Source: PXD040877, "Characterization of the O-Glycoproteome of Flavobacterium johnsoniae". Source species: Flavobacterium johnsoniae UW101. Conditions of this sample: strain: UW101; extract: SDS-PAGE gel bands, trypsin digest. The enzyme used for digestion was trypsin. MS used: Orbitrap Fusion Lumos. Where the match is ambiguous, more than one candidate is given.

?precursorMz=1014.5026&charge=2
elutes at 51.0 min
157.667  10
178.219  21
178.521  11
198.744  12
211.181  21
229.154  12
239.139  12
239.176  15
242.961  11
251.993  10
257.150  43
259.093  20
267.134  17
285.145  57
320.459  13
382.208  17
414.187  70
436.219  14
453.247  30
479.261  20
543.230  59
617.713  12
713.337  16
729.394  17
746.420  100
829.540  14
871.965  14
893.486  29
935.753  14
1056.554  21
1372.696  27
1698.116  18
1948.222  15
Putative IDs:
1. (+42.01)-IEEELGSTAYFPGLNAFK, probability 0.90
Modifications: acetylation on the N-terminus; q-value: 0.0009; Protein: Enolase (eno, A5FN12); Location: 411-428; Measured neutral mass: 2026.991 Da; Residues whose order the peaks leave open: I1-E2, S7-A9, P12-L14, N15-K18
Marked peaks: 479.261: y4, 746.420: y7, 893.486: y8, 1056.554: y9, 1372.696: y13, 285.145: b2, 414.187: b3, 543.230: b4, 713.337: b6, 729.394: y7-NH3, 267.134: b2-H2O, 257.150: a2, 259.093: int(EE), 382.208: int(PGLN), 453.247: int(PGLNA)